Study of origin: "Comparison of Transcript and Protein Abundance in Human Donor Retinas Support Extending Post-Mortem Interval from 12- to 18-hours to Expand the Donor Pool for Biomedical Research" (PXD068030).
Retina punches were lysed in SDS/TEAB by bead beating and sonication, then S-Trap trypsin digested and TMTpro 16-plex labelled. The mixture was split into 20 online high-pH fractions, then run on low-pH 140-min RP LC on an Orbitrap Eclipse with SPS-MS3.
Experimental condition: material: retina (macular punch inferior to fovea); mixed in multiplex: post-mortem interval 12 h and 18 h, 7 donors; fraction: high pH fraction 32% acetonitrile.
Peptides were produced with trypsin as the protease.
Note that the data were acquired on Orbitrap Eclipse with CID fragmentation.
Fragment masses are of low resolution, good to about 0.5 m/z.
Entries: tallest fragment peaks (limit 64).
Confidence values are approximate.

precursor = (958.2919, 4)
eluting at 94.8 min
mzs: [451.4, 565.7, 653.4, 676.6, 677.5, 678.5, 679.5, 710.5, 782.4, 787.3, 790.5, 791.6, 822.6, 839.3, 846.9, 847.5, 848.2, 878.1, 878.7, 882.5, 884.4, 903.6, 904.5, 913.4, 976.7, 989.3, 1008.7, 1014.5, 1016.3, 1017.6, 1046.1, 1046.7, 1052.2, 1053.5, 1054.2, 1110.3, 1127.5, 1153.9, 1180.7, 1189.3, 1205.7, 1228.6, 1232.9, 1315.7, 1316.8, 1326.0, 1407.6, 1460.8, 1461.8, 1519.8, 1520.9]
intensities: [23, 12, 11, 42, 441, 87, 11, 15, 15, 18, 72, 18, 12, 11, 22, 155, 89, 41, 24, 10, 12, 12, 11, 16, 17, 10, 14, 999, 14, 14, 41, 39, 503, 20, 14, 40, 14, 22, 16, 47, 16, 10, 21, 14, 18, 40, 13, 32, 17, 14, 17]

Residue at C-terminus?
That is lysine (K).

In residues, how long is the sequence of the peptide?
27 residues.

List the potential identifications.
[TMTpro]-AVDQSVLLMK[TMTpro]PDAELSASSVYNLLPEK[TMTpro]
Probability: 99%

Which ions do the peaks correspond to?
m/z 451.4: y1
m/z 677.5: y3
m/z 678.5: y3 isotope
m/z 790.5: y4
m/z 791.6: y4 isotope
m/z 847.5: b10^2+
m/z 1053.5: b14^2+
m/z 1110.3: b15^2+
m/z 1153.9: b16^2+
m/z 1189.3: b17^2+
m/z 1232.9: b18^2+
m/z 1326.0: b20^2+

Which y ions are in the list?
y1, y3 and y4.

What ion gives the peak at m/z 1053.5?
The ion observed at m/z 1053.5 is b14^2+. It represents the first 14 residues (AVDQSVLLMKPDAE), charge 2+.